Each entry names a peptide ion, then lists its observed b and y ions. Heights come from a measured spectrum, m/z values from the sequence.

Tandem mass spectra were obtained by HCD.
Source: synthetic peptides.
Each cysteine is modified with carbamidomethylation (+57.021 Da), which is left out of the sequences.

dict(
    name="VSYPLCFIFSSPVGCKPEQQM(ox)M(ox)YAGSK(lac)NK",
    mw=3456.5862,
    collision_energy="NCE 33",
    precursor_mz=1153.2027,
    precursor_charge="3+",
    peakList={
    147.113: (328, "y1"),
    187.108: (321, "b2"),
    261.156: (773, "y2"),
    461.272: (472, "y3"),
    548.304: (307, "y4"),
    605.325: (961, "y5"),
    676.362: (999, "y6"),
    839.426: (278, "y7"),
    980.491: (233, "b8"),
    1615.709: (260, "y13")
}
)

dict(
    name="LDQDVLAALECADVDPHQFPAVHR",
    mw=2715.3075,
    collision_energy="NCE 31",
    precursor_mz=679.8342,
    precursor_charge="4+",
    peakList={
    175.119: (212, "y1"),
    229.118: (38, "b2"),
    312.178: (253, "y2"),
    357.177: (121, "b3"),
    411.246: (96, "y3"),
    472.204: (149, "b4"),
    482.283: (18, "y4"),
    496.265: (234, "y8^2"),
    544.791: (999, "y9^2"),
    550.260: (17, "y14^3"),
    571.272: (228, "b5"),
    579.336: (268, "y5"),
    602.305: (130, "y10^2"),
    651.839: (25, "y11^2"),
    678.327: (109, "y18^3"),
    684.356: (81, "b6"),
    709.352: (317, "y12^2"),
    726.405: (418, "y6"),
    744.871: (276, "y13^2"),
    755.393: (181, "b7"),
    824.886: (465, "y14^2"),
    826.430: (366, "b8"),
    854.463: (372, "y7"),
    889.407: (225, "y15^2"),
    939.515: (7, "b9"),
    945.949: (140, "y16^2"),
    981.468: (19, "y17^2"),
    991.522: (51, "y8"),
    1016.987: (80, "y18^2"),
    1073.529: (32, "y19^2"),
    1088.575: (356, "y9"),
    1203.602: (16, "y10"),
    1417.697: (43, "y12")
}
)

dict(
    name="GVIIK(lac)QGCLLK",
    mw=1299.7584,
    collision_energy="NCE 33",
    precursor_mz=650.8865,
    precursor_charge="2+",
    peakList={
    147.113: (395, "y1"),
    157.097: (313, "b2"),
    260.197: (316, "y2"),
    270.181: (999, "b3"),
    373.281: (120, "y3"),
    383.265: (127, "b4"),
    583.381: (63, "b5"),
    590.333: (129, "y5")
}
)

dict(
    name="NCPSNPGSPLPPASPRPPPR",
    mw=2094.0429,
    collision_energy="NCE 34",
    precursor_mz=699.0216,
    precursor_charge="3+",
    peakList={
    175.119: (98, "y1"),
    275.081: (59, "b2"),
    459.166: (20, "b4"),
    536.307: (50, "y10^2"),
    592.849: (19, "y11^2"),
    641.375: (72, "y12^2"),
    713.402: (33, "y14^2"),
    761.928: (131, "y15^2"),
    910.992: (86, "y18^2"),
    912.446: (999, "b18^2"),
    1121.504: (18, "b11")
}
)

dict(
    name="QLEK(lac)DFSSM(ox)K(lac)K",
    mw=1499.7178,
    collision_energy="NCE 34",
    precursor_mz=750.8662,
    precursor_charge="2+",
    peakList={
    147.113: (999, "y1"),
    242.150: (223, "b2"),
    347.229: (376, "y2"),
    371.193: (161, "b3"),
    494.264: (183, "y3"),
    581.296: (291, "y4"),
    668.328: (559, "y5"),
    815.397: (485, "y6"),
    930.424: (457, "y7"),
    1130.540: (297, "y8"),
    1259.582: (254, "y9"),
    1354.620: (148, "b10")
}
)

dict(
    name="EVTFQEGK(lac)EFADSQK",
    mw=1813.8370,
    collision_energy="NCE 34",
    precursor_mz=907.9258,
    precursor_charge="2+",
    peakList={
    147.113: (350, "y1"),
    229.118: (279, "b2"),
    275.171: (126, "y2"),
    330.166: (132, "b3"),
    605.293: (287, "b5"),
    734.336: (333, "b6"),
    791.357: (193, "b7"),
    1024.495: (258, "y8"),
    1081.516: (964, "y9"),
    1120.516: (333, "b9"),
    1210.559: (967, "y10"),
    1338.617: (999, "y11"),
    1338.621: (999, "b11")
}
)

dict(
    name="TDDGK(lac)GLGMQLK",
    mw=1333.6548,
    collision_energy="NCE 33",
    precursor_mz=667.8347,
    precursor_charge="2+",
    peakList={
    147.113: (740, "y1"),
    217.082: (381, "b2"),
    260.197: (198, "y2"),
    332.109: (99, "b3"),
    388.255: (109, "y3"),
    389.130: (73, "b4"),
    519.296: (69, "y4"),
    576.317: (597, "y5"),
    689.401: (157, "y6"),
    746.423: (999, "y7"),
    946.539: (115, "y8"),
    1003.560: (269, "y9"),
    1118.587: (173, "y10"),
    1188.557: (177, "b11")
}
)